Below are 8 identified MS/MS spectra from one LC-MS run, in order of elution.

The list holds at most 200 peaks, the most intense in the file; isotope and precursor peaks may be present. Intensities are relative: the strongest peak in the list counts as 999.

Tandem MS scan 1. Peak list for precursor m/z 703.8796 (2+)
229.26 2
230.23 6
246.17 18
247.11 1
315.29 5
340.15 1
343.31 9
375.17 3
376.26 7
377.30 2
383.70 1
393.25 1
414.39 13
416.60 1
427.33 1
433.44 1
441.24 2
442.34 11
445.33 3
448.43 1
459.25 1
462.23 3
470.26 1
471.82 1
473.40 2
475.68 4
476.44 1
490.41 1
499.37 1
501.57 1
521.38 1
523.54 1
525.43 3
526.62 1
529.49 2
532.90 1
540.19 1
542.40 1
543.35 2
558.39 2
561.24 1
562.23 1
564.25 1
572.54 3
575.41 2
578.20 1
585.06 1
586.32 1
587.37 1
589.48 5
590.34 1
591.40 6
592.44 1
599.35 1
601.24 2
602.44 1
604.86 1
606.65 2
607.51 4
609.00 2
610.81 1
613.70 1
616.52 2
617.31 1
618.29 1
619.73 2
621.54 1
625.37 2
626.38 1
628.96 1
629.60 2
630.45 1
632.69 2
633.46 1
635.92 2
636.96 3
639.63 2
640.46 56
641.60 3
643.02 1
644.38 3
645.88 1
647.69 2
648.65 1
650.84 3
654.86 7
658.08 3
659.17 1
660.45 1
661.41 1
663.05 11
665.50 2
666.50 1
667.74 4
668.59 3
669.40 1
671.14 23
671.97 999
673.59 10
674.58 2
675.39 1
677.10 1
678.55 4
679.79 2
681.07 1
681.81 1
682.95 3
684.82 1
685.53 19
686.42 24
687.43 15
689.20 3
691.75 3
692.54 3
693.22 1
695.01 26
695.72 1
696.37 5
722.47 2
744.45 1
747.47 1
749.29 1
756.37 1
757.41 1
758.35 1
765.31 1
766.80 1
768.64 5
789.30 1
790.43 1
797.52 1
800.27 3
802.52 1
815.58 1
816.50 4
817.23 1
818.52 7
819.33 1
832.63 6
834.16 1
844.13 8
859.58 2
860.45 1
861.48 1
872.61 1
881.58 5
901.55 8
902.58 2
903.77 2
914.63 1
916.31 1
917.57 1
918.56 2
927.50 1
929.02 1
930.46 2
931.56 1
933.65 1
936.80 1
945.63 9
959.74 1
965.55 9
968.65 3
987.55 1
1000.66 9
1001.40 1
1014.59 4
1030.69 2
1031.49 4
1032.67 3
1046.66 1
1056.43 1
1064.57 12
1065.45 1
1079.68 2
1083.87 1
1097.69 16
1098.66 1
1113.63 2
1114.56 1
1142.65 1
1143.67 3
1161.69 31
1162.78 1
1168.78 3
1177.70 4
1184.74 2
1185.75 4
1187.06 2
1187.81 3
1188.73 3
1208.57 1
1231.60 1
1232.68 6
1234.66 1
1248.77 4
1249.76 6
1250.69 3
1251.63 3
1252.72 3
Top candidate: [TMT6plex]-LVM[Oxidation]DQISEAR
Estimated probability: 90%
Alternatives: none close
Calculated monoisotopic mass: 1405.7438 Da | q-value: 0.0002
Peak labels:
| m/z | ion |
|---|---|
| 1161.69 | b8 |
| 695.01 | p-H2O++ |
| 1162.78 | b8 isotope |

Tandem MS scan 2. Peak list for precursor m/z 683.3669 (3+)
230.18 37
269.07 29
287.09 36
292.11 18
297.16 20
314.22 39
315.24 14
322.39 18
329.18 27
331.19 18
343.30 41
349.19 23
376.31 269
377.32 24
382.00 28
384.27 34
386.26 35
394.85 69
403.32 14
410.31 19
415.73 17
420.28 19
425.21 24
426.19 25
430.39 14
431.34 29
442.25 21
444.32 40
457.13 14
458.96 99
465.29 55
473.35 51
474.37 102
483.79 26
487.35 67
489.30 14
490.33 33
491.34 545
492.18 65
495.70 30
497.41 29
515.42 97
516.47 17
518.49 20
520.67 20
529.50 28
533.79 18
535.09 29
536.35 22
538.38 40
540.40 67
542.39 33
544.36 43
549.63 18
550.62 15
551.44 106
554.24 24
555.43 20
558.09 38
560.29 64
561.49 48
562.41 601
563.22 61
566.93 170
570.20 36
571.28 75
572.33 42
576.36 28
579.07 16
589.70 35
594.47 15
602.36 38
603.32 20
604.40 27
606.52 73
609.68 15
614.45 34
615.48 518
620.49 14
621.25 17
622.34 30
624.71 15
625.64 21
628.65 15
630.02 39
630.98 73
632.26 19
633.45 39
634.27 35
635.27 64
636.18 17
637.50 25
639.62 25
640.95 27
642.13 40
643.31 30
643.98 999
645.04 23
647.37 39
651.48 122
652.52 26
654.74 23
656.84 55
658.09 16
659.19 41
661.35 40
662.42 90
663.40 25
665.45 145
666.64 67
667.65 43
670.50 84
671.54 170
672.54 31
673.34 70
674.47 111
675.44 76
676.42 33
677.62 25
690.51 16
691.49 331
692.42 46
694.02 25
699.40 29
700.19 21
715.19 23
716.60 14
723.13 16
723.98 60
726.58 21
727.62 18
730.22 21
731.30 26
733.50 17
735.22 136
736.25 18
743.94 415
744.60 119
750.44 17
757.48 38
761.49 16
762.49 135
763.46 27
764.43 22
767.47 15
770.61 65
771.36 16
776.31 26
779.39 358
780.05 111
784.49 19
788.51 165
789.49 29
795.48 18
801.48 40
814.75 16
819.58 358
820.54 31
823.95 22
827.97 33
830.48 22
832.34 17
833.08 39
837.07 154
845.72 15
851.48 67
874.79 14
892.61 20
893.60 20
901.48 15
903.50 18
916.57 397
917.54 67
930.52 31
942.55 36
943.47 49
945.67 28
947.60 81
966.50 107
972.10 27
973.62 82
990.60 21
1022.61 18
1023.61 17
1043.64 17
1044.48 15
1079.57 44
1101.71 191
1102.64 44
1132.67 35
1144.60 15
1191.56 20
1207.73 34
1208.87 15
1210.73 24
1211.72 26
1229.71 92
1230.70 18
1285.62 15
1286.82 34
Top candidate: [TMT6plex]-LTAC[Carbamidomethyl]LQGQQGAEADK[TMT6plex]
Estimated probability: 99%
Alternatives: none close
Calculated monoisotopic mass: 2047.0774 Da | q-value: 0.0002
Peak labels:
| m/z | ion |
|---|---|
| 643.98 | b10++ |
| 562.41 | y3 |
| 491.34 | y2 |
| 615.48 | b9++ |
| 743.94 | b12++ |
| 916.57 | b6 |
| 779.39 | b13++ |
| 819.58 | y6 |
| 691.49 | y4 |
| 376.31 | y1 |
| 1101.71 | b8 |
| 566.93 | y9++ |
| 788.51 | b5 |
| 837.07 | b14++ |
| 735.22 | b12-H2O++ |
| 762.49 | y5 |
| 674.47 | y4-NH3 |
| 551.44 | b8++ |
| 474.37 | y7++ or y2-NH3 |
| 458.96 | b6++ |
| 515.42 | b3 |
| 1229.71 | b9 |
| 670.50 | b11-H2O++ |
| 973.62 | b7 |
| 947.60 | y7 |
| 917.54 | b6 isotope |
| 492.18 | y2 isotope |
| 563.22 | y3 isotope |
| 692.42 | y4 isotope |
| 1102.64 | b8 isotope |
| 343.30 | b1 |
| 444.32 | b2 |
| 1132.67 | y9 |
| 1286.82 | b10 |
| 820.54 | y6 isotope |
| 789.49 | b5 isotope |
| 497.41 | b3-H2O |
| 763.46 | y5 isotope |
| 377.32 | y1 isotope |
| 1230.70 | b9 isotope |
| 516.47 | b3 isotope |

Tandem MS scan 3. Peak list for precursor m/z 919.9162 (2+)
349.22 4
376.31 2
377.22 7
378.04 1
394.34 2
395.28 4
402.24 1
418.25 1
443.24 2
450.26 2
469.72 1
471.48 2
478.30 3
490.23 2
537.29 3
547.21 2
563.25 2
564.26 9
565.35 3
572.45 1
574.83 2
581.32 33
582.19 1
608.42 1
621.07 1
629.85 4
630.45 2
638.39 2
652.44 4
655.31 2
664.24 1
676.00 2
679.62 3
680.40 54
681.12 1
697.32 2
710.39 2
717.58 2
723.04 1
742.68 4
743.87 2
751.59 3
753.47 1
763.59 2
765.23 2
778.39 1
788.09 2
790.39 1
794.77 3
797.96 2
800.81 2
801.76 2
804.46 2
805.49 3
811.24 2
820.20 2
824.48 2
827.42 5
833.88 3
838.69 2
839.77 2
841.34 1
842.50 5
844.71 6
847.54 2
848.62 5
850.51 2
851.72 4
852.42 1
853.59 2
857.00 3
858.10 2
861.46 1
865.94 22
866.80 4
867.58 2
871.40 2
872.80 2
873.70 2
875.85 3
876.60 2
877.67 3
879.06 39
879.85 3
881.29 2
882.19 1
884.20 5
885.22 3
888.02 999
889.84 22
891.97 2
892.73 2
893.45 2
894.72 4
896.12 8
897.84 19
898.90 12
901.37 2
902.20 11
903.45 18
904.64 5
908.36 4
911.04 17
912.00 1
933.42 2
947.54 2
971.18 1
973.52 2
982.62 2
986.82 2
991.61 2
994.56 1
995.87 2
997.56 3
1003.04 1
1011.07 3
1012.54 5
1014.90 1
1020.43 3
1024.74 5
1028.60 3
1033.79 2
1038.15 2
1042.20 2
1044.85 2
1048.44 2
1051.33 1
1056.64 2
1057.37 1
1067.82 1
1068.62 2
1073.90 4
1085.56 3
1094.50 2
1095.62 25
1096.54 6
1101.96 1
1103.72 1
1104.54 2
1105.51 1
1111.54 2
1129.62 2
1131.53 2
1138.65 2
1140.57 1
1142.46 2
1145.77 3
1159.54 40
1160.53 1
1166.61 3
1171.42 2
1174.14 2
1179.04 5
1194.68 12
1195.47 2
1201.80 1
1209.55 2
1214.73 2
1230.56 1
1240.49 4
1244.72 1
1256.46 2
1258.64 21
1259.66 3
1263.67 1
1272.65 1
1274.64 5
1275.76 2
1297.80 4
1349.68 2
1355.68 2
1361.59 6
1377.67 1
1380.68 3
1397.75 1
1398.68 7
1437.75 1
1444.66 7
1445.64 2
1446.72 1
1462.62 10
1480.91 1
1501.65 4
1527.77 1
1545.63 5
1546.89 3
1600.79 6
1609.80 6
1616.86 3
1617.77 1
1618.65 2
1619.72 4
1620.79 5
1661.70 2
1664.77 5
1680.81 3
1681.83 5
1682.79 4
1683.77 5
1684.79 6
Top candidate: [TMT6plex]-FTSDM[Oxidation]SNTEWGYR
Estimated probability: 90%
Alternatives: none close
Calculated monoisotopic mass: 1837.8144 Da | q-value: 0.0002
Peak labels:
| m/z | ion |
|---|---|
| 680.40 | b4 |
| 1159.54 | y9 |
| 581.32 | y4 |
| 1258.64 | b9 |
| 1259.66 | b9 isotope |
| 1160.53 | y9 isotope |
| 582.19 | y4 isotope |

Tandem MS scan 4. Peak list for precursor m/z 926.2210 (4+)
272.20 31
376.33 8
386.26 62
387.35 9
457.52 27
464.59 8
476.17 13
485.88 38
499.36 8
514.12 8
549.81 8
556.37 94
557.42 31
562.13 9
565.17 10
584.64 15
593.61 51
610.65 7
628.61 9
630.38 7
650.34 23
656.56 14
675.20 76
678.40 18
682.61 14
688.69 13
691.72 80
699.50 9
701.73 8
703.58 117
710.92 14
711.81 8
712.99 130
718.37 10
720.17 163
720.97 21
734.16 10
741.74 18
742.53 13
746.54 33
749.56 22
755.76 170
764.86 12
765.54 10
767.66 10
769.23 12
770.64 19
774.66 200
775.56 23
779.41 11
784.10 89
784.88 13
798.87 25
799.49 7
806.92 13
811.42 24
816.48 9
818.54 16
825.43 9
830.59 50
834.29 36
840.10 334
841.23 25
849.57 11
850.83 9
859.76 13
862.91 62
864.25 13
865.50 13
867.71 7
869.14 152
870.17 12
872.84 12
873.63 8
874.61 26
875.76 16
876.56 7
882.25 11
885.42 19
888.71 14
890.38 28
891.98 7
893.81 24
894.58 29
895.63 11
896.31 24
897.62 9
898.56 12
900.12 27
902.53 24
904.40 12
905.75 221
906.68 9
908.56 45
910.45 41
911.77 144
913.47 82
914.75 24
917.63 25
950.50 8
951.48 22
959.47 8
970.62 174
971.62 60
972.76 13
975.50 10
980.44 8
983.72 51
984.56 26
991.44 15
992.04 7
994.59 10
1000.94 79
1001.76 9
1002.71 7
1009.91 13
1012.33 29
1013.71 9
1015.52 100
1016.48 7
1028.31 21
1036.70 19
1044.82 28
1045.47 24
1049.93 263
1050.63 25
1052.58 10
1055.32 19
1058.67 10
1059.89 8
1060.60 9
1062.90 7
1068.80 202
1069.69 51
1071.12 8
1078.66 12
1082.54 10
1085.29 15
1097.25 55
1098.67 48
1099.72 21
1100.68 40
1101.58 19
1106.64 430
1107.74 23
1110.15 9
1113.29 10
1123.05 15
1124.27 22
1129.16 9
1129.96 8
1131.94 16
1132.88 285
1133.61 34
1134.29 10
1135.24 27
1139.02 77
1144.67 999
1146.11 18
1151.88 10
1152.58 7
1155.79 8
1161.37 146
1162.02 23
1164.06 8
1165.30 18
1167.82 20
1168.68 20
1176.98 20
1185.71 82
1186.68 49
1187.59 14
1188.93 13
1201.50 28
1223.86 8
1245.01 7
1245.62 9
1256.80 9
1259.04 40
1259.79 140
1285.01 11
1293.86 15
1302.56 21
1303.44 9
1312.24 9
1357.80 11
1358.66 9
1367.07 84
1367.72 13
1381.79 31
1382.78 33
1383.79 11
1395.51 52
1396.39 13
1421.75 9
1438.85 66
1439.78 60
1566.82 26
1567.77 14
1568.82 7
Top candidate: [TMT6plex]-GM[Oxidation]QGPPHPHGIQGGPGSQGIQGPVSQGPLM[Oxidation]GLNPR
Estimated probability: 99%
Alternatives: none close
Calculated monoisotopic mass: 3700.8518 Da | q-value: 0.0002
Peak labels:
| m/z | ion |
|---|---|
| 1144.67 | b33+++ |
| 1106.64 | b32+++ |
| 840.10 | b24+++ |
| 1132.88 | b21++ |
| 1049.93 | b30+++ |
| 1068.80 | b20++ |
| 774.66 | b22+++ |
| 970.62 | y9 |
| 755.76 | b21+++ |
| 720.17 | y14++ |
| 869.14 | y17++ |
| 1161.37 | b22++ |
| 911.77 | b26+++ |
| 712.99 | b20+++ |
| 703.58 | y6 |
| 556.37 | y5 |
| 784.10 | y15++ |
| 1367.07 | b26++ |
| 1185.71 | y11 |
| 913.47 | y8 |
| 691.72 | y13++ |
| 1438.85 | y14 |
| 386.26 | y3 |
| 1439.78 | y14 isotope |
| 971.62 | y9 isotope |
| 1395.51 | b27++ |
| 983.72 | b18++ |
| 1186.68 | y11 isotope |
| 1098.67 | y10 |
| 485.88 | y9++ |
| 1382.78 | y13 isotope |
| 557.42 | y5 isotope |
| 272.20 | y2 |
| 1381.79 | y13 |
| 1566.82 | y15 |
| 1099.72 | y10 isotope |
| 1567.77 | y15 isotope |
| 387.35 | y3 isotope |

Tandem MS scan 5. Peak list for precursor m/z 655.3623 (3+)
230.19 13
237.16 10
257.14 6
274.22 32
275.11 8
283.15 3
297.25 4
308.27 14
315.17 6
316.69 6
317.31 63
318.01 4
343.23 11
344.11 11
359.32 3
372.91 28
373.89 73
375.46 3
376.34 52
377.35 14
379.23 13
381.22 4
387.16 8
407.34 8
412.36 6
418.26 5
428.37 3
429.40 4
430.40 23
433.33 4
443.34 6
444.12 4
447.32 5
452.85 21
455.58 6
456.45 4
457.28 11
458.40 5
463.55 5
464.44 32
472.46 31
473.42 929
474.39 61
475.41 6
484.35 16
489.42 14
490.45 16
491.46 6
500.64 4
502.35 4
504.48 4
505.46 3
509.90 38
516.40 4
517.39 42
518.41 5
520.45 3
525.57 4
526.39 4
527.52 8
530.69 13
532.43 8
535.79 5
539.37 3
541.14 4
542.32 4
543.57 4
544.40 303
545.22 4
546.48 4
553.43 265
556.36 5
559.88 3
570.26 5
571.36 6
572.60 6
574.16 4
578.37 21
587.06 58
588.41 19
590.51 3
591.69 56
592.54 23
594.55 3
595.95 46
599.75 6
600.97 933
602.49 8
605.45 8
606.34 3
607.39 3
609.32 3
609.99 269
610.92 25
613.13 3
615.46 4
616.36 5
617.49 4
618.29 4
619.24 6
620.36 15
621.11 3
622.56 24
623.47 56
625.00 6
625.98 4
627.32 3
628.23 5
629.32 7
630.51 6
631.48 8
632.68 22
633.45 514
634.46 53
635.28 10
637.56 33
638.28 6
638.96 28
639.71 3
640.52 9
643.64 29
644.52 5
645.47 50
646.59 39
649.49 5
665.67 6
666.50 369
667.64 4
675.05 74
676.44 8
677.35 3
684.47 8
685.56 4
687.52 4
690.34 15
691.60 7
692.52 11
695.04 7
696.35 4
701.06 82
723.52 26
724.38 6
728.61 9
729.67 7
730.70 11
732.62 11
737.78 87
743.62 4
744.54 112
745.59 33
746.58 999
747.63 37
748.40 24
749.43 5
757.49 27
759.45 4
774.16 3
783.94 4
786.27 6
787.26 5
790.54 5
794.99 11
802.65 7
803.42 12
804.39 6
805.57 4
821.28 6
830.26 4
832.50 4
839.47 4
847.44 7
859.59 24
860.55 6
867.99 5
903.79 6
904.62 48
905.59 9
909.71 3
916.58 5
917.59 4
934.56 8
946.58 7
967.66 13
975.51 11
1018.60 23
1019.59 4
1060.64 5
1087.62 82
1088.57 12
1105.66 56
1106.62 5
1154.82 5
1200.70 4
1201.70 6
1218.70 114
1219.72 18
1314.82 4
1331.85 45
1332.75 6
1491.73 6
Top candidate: [TMT6plex]-STVQVC[Carbamidomethyl]NSILC[Carbamidomethyl]PK[TMT6plex]
Estimated probability: 99%
Alternatives: none close
Calculated monoisotopic mass: 1963.0636 Da | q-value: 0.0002
Peak labels:
| m/z | ion |
|---|---|
| 746.58 | y4 or b11++ |
| 600.97 | b9-H2O++ |
| 473.42 | y2 |
| 633.45 | y3 |
| 666.50 | b10++ |
| 544.40 | b8-H2O++ |
| 609.99 | b9++ |
| 553.43 | b8++ |
| 1218.70 | b9 |
| 744.54 | b5 |
| 737.78 | b11-H2O++ |
| 1087.62 | b8-H2O |
| 373.89 | y4++ |
| 317.31 | b1 |
| 474.39 | y2 isotope |
| 1105.66 | b8 |
| 634.46 | y3 isotope |
| 376.34 | y1 |
| 645.47 | b4 |
| 904.62 | b6 |
| 1331.85 | b10 |
| 517.39 | b3 |
| 509.90 | b7++ |
| 745.59 | b5 isotope |
| 859.59 | y5 |
| 1018.60 | b7 |
| 430.40 | y5++ |
| 452.85 | b6++ |
| 1219.72 | b9 isotope |
| 377.35 | y1 isotope |
| 1088.57 | b8-H2O isotope |
| 905.59 | b6 isotope |
| 1332.75 | b10 isotope |
| 860.55 | y5 isotope |
| 518.41 | b3 isotope |
| 1106.62 | b8 isotope |
| 1019.59 | b7 isotope |

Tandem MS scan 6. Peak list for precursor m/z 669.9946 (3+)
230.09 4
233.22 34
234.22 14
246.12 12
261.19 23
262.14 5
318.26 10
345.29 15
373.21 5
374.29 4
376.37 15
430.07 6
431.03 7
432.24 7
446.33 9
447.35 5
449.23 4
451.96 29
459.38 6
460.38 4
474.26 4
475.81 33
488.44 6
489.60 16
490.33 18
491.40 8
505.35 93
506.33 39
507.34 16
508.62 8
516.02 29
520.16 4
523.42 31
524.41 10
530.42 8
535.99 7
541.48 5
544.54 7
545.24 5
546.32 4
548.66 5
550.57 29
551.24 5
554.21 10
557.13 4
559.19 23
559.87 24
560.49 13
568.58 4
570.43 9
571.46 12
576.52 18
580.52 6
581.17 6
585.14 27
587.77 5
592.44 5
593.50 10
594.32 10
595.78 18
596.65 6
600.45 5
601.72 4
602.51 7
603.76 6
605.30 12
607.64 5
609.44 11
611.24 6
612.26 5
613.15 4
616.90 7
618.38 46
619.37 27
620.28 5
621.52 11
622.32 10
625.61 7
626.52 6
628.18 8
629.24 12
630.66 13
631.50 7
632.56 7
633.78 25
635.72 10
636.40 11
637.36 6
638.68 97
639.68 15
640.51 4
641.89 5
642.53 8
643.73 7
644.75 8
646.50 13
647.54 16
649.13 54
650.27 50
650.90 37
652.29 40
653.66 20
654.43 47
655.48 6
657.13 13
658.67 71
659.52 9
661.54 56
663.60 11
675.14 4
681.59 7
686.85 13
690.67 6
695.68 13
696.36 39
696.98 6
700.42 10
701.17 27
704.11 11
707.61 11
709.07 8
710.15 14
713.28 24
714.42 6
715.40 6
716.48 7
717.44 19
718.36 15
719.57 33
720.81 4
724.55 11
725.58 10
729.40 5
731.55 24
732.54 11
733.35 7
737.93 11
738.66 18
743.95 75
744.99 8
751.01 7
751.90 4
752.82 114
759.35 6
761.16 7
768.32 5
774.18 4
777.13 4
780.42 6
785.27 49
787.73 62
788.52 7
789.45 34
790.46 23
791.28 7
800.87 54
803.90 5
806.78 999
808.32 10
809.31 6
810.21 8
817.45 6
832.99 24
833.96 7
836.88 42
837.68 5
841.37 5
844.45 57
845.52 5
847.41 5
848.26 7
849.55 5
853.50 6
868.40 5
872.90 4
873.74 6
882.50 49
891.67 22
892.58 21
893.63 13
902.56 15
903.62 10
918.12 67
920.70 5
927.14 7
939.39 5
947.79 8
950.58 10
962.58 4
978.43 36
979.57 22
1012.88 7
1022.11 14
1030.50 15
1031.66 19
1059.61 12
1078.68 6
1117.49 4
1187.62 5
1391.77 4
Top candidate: [TMT6plex]-EEGEDLQSC[Carbamidomethyl]LIC[Carbamidomethyl]VAR
Estimated probability: 90%
Alternatives: none close
Calculated monoisotopic mass: 2006.9604 Da | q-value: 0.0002
Peak labels:
| m/z | ion |
|---|---|
| 752.82 | b11++ |
| 505.35 | y4 |
| 618.38 | y5 |
| 506.33 | y4 isotope |
| 978.43 | y8 |
| 789.45 | b5 |
| 516.02 | b7++ |
| 731.55 | y6 |
| 979.57 | y8 isotope |
| 891.67 | y7 |
| 732.54 | y6 isotope |

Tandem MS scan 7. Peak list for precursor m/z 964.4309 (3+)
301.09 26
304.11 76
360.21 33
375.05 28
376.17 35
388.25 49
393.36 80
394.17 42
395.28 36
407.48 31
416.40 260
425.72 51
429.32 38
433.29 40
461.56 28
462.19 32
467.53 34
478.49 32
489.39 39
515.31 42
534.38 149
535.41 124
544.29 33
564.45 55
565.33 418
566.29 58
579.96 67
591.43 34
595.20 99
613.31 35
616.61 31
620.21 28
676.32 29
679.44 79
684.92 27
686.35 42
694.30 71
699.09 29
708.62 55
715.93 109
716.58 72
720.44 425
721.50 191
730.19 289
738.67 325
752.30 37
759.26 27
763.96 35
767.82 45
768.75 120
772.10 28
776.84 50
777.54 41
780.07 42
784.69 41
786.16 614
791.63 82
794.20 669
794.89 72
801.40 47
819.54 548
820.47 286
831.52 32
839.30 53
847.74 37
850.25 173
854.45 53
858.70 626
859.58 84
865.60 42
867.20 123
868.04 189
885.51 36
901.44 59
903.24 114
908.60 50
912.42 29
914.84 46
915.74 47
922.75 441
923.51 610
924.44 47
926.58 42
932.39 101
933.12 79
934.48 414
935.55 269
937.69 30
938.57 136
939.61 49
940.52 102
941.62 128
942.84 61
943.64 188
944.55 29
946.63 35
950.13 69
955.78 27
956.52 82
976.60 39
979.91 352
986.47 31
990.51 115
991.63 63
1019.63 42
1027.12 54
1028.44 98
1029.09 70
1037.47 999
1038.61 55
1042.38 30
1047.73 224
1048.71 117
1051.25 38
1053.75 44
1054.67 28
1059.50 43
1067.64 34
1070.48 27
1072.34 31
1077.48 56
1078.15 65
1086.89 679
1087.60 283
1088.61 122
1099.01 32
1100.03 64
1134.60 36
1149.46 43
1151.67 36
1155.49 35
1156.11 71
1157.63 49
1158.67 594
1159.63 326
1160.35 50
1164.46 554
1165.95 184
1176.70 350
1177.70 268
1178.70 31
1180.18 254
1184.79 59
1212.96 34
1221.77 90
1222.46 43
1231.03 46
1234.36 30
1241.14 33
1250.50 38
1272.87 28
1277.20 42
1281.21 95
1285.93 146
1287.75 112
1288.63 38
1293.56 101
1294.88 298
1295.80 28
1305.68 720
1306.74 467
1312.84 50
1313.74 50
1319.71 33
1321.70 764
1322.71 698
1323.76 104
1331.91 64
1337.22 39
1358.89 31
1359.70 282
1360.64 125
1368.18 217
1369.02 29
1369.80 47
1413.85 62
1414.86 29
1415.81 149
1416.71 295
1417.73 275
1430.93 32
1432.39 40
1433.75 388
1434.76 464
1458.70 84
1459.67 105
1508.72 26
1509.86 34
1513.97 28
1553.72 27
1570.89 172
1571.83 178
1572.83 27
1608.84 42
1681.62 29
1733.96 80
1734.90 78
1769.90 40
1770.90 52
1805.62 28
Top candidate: [TMT6plex]-YGDNC[Carbamidomethyl]TFAYHQEEIDVWTEER
Estimated probability: 99%
Alternatives: none close
Calculated monoisotopic mass: 2890.2707 Da | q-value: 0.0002
Peak labels:
| m/z | ion |
|---|---|
| 1321.70 | b9 |
| 1305.68 | y10 |
| 1322.71 | b9 isotope |
| 1086.89 | b16++ |
| 794.20 | b11++ |
| 858.70 | b12++ |
| 786.16 | y12++ |
| 1158.67 | b8 |
| 1164.46 | y18++ |
| 819.54 | y6 |
| 1306.74 | y10 isotope |
| 922.75 | b13++ |
| 720.44 | y5 |
| 565.33 | b3 |
| 934.48 | y7 |
| 1433.75 | y11 |
| 979.91 | b14++ |
| 1176.70 | y9 |
| 1159.63 | b8 isotope |
| 738.67 | y17+++ |
| 1294.88 | b19++ |
| 1416.71 | y11-NH3 |
| 730.19 | b10++ |
| 820.47 | y6 isotope |
| 1087.60 | b7 |
| 1417.73 | y11-NH3 isotope |
| 935.55 | y7 isotope |
| 1177.70 | y9 isotope |
| 1047.73 | y8 |
| 721.50 | y5 isotope |
| 1571.83 | y12 isotope |
| 1570.89 | y12 |
| 534.38 | y4 |
| 1088.61 | b7 isotope |
| 1048.71 | y8 isotope |
| 903.24 | y14++ |
| 940.52 | b6 |
| 1221.77 | y19++ |
| 1458.70 | b10 |
| 393.36 | b1 |
| 1733.96 | y13 |
| 679.44 | b4 |
| 1734.90 | y13 isotope |
| 566.29 | b3 isotope |
| 1027.12 | y16++ |
| 433.29 | y3 |

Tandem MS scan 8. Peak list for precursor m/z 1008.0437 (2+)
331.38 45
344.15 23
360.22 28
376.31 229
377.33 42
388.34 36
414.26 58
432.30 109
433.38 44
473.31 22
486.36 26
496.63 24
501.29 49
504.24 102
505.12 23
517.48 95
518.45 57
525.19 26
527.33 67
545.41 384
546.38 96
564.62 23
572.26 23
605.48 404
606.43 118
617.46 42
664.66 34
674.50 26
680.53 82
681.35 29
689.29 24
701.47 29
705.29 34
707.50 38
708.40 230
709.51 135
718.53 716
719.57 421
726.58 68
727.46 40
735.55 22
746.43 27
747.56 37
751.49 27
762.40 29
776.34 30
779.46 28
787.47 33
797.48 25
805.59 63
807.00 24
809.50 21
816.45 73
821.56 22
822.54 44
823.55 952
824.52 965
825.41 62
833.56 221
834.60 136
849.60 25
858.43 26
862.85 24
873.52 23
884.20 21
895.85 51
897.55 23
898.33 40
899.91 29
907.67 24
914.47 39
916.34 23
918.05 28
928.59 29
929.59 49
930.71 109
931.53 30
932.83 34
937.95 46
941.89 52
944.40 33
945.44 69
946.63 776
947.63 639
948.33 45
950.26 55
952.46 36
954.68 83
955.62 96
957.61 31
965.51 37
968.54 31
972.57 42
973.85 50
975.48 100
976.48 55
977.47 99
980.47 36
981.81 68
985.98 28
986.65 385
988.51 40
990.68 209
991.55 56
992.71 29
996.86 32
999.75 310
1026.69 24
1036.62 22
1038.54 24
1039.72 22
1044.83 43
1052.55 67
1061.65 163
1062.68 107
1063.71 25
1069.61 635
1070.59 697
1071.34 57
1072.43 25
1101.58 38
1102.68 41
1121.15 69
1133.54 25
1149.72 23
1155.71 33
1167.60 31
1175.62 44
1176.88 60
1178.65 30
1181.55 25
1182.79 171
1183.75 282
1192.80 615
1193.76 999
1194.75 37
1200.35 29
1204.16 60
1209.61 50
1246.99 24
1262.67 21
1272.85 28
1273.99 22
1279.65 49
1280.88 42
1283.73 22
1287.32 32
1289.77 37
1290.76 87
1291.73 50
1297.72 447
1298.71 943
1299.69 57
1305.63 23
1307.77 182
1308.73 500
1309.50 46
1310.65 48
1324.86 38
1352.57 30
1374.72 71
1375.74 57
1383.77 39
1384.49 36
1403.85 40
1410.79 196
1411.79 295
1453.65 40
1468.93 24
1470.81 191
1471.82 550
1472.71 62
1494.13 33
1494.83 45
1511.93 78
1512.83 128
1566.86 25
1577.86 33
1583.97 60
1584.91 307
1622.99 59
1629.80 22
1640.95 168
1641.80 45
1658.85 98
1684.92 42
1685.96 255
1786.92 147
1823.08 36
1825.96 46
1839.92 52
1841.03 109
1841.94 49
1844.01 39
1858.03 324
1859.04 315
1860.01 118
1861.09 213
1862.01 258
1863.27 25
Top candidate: [TMT6plex]-TTLYDMDIDITQK[TMT6plex]
Estimated probability: 99%
Alternatives: none close
Calculated monoisotopic mass: 2014.0698 Da | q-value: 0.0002
Peak labels:
| m/z | ion |
|---|---|
| 823.55 | b5 |
| 946.63 | y6 |
| 718.53 | y4 |
| 1069.61 | b7 |
| 1192.80 | y8 |
| 1297.72 | b9 |
| 719.57 | y4 isotope |
| 605.48 | y3 |
| 545.41 | b3 |
| 708.40 | b4 |
| 376.31 | y1 |
| 833.56 | y5 |
| 1410.79 | b10 |
| 1470.81 | y10 |
| 1307.77 | y9 |
| 1182.79 | b8 |
| 1061.65 | y7 |
| 834.60 | y5 isotope |
| 709.51 | b4 isotope |
| 606.43 | y3 isotope |
| 432.30 | b2 |
| 1062.68 | y7 isotope |
| 546.38 | b3 isotope |
| 517.48 | a3 |
| 1290.76 | y9-NH3 |
| 954.68 | b6 |
| 680.53 | a4 |
| 1511.93 | b11 |
| 527.33 | b3-H2O |
| 805.59 | b5-H2O |
| 1583.97 | y11 |
| 414.26 | b2-H2O |
| 1291.73 | y9-NH3 isotope |
| 929.59 | y6-NH3 |
| 1279.65 | b9-H2O |
| 331.38 | b1 |
| 433.38 | b2 isotope |
| 1684.92 | y12 |
| 377.33 | y1 isotope |
| 1289.77 | y9-H2O |
| 1566.86 | y11-NH3 |

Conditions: The sample is from Homo sapiens. Conditions of this sample: run type: fraction series; strain: Jurkat; material: cells; health: T-cell acute lymphoblastic leukemia cell line; time: 4 hours; tmt channels: vehicle (DMSO) x3, ALV1 1 µM, ALV2 1 µM; fraction: 20. Digestion enzyme: trypsin. Precursors were fragmented using CID; instrument: Orbitrap Fusion Lumos. Fragments were measured at unit resolution, so match them within 0.5 m/z.